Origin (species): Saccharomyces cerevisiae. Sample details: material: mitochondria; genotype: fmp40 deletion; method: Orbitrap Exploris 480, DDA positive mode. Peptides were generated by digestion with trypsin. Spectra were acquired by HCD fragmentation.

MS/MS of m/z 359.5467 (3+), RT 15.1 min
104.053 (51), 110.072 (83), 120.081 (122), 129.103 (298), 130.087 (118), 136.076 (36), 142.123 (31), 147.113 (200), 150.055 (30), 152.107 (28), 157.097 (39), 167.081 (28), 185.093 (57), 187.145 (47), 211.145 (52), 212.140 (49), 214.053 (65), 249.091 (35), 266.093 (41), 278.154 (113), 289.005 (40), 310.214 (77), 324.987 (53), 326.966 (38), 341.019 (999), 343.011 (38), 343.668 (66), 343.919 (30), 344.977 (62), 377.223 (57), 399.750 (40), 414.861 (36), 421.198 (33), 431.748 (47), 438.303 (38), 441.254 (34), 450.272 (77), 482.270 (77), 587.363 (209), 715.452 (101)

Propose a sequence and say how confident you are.
LTM(ox)KPLVMK
Conf.: near certain
Other candidates: none

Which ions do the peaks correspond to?
| m/z | ion |
|---|---|
| 104.053 | imm. M |
| 129.103 | y1-H2O |
| 130.087 | y1-NH3 |
| 147.113 | y1 |
| 187.145 | a2 |
| 278.154 | y2 |
| 310.214 | internal PLV |
| 377.223 | y3 |
| 399.750 | y7-CH4SO^2 |
| 431.748 | y7^2 |
| 441.254 | internal PLVM |
| 450.272 | y8-CH4SO^2 |
| 482.270 | y8^2 |
| 587.363 | y5 |
| 715.452 | y6 |